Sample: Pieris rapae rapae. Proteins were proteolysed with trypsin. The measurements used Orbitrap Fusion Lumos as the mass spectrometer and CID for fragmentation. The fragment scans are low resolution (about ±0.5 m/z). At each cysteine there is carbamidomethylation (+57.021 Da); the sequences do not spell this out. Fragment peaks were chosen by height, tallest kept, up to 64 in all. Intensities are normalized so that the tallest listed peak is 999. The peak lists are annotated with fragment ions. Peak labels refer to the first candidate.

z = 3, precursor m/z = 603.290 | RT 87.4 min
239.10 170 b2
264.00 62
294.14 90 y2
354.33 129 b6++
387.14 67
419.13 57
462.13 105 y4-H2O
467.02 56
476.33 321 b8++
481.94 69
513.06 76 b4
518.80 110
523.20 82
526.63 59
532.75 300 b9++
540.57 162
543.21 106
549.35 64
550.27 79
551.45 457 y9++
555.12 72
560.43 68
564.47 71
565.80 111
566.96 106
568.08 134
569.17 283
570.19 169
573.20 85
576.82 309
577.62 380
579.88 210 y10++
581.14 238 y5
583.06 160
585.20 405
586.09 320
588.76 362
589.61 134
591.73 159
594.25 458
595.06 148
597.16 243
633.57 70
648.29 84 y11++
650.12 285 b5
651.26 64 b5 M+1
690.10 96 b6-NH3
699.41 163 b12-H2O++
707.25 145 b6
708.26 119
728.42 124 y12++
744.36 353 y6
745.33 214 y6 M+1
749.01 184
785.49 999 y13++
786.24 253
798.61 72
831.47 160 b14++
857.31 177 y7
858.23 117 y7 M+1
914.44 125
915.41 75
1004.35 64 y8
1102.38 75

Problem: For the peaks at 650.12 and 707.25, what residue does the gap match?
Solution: The step is 57.13; glycine (G) has residue mass 57.02 and matches it.

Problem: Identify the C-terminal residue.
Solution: Lysine, i.e. K.

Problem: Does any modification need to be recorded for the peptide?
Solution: No, there is none to report.

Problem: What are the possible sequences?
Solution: THNCHGPFLYTSVFK
Estimated confidence: 99%

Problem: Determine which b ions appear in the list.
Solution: b2, b4, b5, b6, b8, b9 and b14.

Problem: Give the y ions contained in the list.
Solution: y2, y5, y6, y7, y8, y9, y10, y11, y12 and y13.